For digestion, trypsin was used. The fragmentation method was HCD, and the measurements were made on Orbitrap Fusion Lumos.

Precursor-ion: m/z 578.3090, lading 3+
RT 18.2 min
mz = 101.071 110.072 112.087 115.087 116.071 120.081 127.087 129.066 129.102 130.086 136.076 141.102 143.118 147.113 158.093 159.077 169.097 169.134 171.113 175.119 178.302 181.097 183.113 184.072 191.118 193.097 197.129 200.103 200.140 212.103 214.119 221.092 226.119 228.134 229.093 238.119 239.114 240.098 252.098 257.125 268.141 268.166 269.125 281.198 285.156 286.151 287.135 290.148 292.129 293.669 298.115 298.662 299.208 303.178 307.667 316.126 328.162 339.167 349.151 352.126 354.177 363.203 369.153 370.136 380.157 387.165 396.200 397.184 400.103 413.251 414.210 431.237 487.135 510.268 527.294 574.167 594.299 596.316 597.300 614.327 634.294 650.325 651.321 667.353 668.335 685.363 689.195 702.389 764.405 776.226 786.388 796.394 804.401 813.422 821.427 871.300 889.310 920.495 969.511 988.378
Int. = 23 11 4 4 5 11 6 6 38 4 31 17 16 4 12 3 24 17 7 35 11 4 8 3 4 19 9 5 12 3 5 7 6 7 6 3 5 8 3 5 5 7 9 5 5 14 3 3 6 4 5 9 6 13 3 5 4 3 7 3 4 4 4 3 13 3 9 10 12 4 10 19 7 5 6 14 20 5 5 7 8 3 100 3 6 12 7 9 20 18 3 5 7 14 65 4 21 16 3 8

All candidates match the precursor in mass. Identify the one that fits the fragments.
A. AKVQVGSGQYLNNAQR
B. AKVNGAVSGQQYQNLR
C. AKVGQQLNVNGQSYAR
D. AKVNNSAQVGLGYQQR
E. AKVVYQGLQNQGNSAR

Answer: D
Matching the b and y ions to the spectrum gives 4 for A, 5 for B, 3 for C, 17 for D and 4 for E.

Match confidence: 0.98
Matched peaks: 175.119 y(1) | 303.178 y(2) | 431.237 y(3) | 594.299 y(4) | 651.321 y(5) | 764.405 y(6) | 821.427 y(7) | 920.495 y(8) | 200.140 b(2) | 299.208 b(3) | 413.251 b(4) | 527.294 b(5) | 614.327 b(6) | 307.667 b(6) 2+ | 685.363 b(7) | 813.422 b(8) | 969.511 b(10) | 158.093 y(1)-NH3 | 286.151 y(2)-NH3 | 414.210 y(3)-NH3 | 634.294 y(5)-NH3 | 804.401 y(7)-NH3 | 183.113 b(2)-NH3 | 281.198 b(3)-H2O | 141.102 b(3)-H2O 2+ | 510.268 b(5)-NH3 | 596.316 b(6)-H2O | 597.300 b(6)-NH3 | 298.662 b(6)-H2O 2+ | 667.353 b(7)-H2O | 668.335 b(7)-NH3 | 796.394 b(8)-NH3 | 143.118 int GL-CO | 159.077 int SA | 171.113 int GL | 193.097 int GY-CO | 200.103 int AQ | 214.119 int VN | 221.092 int GY | 228.134 int QV | 229.093 int NN | 257.125 int QQ | 269.125 int SAQ-H2O | 285.156 int QVG | 287.135 int SAQ | 292.129 int YQ | 298.115 int NNS-H2O | 316.126 int NNS | 328.162 int VNN | 349.151 int GYQ | 387.165 int NNSA | 101.071 imm(Q) | 112.087 imm(R-NH3) | 136.076 imm(Y)